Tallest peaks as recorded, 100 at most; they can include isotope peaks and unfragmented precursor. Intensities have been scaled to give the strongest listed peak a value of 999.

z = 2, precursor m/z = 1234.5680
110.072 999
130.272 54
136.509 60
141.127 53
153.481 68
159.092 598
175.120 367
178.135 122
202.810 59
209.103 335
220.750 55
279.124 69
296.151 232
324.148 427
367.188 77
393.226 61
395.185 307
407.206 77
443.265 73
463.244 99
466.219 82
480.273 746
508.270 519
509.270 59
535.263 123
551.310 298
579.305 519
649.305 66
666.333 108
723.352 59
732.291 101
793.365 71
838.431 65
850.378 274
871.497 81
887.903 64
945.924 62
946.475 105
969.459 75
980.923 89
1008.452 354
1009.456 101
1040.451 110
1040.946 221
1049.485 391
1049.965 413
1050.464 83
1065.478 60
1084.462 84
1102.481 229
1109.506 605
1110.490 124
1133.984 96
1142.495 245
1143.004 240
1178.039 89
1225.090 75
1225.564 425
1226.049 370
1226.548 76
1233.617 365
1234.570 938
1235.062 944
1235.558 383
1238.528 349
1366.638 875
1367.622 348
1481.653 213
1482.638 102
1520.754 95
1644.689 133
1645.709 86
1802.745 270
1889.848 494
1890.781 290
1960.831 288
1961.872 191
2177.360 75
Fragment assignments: 175.120 = y1, 407.206 = y3, 535.263 = y5, 649.305 = y6, 793.365 = y8, 850.378 = y9, 1008.452 = y11, 1109.506 = y12, 1238.528 = y13, 1366.638 = y14, 1481.653 = y15, 1889.848 = y19, 1960.831 = y20, 980.923 = y20++, 1049.485 = y21++, 1142.495 = y22++, 1178.039 = y23++, 508.270 = b4, 579.305 = b5, 666.333 = b6, 723.352 = b7, 1102.481 = b10, 1040.451 = y21-H2O++, 1040.946 = y21-NH3++, 1133.984 = y22-NH3++, 969.459 = b9-H2O, 1084.462 = b10-H2O, 480.273 = a4, 551.310 = a5, 1225.564 = parent-H2O++, 1226.049 = parent-NH3++, 1234.570 = parent++, 209.103 = int HA, 466.219 = int AWHA, 110.072 = Imm-H, 159.092 = Imm-W, 509.270 = b4 13C, 1009.456 = y11 13C, 1143.004 = y22++ 13C, 1226.548 = parent-NH3++ 13C, 1235.062 = parent++ 13C, 1235.558 = parent++ 13C2
Call: LAWHASGTYDKETGTGGSNGATMR
Probability: 99%
Elemental formula: C103H158N32O37S
Calculated monoisotopic mass: 2467.1186 Da
Backbone bonds with an ion: 18 of 23
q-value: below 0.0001
From protein: Cytochrome c peroxidase, mitochondrial (ccp-1, Q7SDV9)
Species: Neurospora crassa
Neutral mass: 2467.121 Da

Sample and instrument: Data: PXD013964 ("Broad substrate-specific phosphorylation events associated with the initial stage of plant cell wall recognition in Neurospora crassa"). Sampled organism(s): Neurospora crassa. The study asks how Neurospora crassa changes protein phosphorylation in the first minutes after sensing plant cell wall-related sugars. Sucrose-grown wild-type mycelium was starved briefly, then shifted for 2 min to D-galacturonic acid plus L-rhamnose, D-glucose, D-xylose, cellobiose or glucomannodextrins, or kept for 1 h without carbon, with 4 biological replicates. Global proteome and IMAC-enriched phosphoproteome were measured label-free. Sample conditions: strain: FGSC 2489; genotype: wild type; medium: Vogel's salts, pre-grown on 2% sucrose; treatment: D-xylose; dose: 2 mM; time: 2 minute. Peptides were generated by digestion with trypsin. Data were collected on Q Exactive.